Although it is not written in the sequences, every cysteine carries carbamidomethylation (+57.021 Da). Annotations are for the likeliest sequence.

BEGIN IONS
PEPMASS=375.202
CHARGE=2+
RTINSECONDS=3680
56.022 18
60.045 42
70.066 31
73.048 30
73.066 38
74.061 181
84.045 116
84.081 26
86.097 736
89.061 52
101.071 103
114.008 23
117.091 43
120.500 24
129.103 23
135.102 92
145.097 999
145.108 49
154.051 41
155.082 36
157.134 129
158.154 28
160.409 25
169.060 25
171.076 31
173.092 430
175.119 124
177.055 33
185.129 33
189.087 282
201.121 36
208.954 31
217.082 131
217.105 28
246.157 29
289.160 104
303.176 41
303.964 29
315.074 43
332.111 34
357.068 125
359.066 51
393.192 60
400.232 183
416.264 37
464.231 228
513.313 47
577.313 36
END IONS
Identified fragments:
* 74.061 = a1
* 86.097 = immonium L/I
* 145.097 = a2
* 155.082 = b2-H2O
* 157.134 = internal AI-CO
* 173.092 = b2
* 175.119 = y1
* 185.129 = internal AI
* 246.157 = y2
* 289.160 = y5++
* 393.192 = y3
* 400.232 = y4-CH4SO
* 464.231 = y4
* 513.313 = y5-CH4SO
* 577.313 = y5
Putative peptide: TAIAM[+15.9949]AR
Chance of being right: 99%
Runners-up: -
Mods: oxidation on M5
Formula: C30H56N10O10S
Share of listed intensity explained: 66%
Bonds covered: 5 of 6
From protein: Inosine-5'-monophosphate dehydrogenase (guaB, P56088)
Protein positions: 56-62
Observed mass: 748.389 Da

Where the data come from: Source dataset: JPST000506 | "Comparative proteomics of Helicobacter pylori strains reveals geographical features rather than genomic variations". Enzymatic digestion was performed using trypsin.